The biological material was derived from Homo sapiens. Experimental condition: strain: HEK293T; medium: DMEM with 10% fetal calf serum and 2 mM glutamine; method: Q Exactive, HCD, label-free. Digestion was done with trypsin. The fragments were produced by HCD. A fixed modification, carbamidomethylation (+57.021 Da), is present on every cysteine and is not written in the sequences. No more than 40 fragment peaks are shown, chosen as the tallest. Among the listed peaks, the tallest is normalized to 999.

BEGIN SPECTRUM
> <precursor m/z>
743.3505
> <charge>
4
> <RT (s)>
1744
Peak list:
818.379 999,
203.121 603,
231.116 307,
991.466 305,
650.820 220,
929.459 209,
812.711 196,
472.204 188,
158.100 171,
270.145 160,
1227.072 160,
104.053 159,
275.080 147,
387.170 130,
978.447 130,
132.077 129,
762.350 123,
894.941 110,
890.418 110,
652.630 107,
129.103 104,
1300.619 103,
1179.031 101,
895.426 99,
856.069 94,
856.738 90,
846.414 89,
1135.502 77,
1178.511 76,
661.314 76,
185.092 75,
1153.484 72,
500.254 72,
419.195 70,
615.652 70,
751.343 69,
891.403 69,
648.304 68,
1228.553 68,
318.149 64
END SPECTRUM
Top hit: MVSSLPSTADPSHQTMPANKQNGSSNQR (90%)
Mods: none | Chemical formula: C119H196N40O45S2 | Monoisotopic mass: 2969.3720 Da | Precursor mass error: +0.3 ppm
Interpreted peaks: {"immonium M": 104.05, "PS internal": 185.09, "a2": 203.12, "b2": 231.12, "b3": 318.15, "b4-H2O": 387.17, "PSTAD internal": 472.20, "b5-H2O": 500.25, "y6": 648.30, "y12^2": 650.82, "y18^3": 661.31, "y7": 762.35, "y23^3": 818.38, "y24^3": 856.07, "y8": 890.42, "y18^2": 991.47, "y23^2": 1227.07, "y12": 1300.62}